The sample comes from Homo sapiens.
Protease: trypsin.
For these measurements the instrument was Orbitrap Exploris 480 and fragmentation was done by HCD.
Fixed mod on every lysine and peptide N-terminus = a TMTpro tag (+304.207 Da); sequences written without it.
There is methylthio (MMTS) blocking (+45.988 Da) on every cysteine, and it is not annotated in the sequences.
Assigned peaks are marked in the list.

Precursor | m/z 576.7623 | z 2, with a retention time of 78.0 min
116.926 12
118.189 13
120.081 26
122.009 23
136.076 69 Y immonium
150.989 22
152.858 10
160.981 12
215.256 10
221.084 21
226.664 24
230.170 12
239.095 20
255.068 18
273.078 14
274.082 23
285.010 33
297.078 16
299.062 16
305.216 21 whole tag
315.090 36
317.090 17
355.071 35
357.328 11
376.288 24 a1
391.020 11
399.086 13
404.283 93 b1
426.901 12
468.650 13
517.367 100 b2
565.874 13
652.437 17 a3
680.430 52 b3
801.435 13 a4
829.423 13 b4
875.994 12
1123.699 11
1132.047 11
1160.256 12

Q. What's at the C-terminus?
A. Residue: cysteine (C).

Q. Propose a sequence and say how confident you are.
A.
- VLYCGVC 0.85

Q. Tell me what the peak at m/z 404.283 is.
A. m/z 404.283 corresponds to b1, i.e. the first residue (V), charge 1+.